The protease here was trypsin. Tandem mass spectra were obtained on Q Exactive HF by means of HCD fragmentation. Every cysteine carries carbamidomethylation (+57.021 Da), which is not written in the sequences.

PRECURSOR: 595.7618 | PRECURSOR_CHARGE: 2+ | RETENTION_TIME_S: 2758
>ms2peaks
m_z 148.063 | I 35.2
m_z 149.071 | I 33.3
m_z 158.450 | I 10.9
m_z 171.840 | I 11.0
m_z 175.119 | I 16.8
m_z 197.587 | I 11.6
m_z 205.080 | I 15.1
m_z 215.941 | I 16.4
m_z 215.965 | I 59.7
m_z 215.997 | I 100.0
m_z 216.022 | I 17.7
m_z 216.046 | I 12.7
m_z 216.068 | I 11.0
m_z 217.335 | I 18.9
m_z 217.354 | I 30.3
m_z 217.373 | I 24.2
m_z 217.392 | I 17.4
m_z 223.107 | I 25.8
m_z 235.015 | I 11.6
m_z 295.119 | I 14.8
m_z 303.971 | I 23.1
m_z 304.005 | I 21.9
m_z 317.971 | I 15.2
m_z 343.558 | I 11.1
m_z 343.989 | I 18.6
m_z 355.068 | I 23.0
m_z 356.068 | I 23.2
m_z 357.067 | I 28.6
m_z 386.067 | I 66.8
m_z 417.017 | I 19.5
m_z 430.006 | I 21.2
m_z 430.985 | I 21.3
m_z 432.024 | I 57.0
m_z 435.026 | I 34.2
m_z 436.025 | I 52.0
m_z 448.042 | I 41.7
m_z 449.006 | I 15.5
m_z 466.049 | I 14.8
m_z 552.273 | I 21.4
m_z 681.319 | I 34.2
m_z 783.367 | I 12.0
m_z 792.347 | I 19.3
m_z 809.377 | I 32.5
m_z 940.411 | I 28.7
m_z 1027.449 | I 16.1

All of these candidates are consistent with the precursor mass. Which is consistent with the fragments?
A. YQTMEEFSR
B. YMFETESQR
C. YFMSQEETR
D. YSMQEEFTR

Answer: D

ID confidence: 99%
Peak labels: 175.119 y1, 223.107 a2, 552.273 y4, 681.319 y5, 792.347 y6-NH3, 809.377 y6, 940.411 y7, 1027.449 y8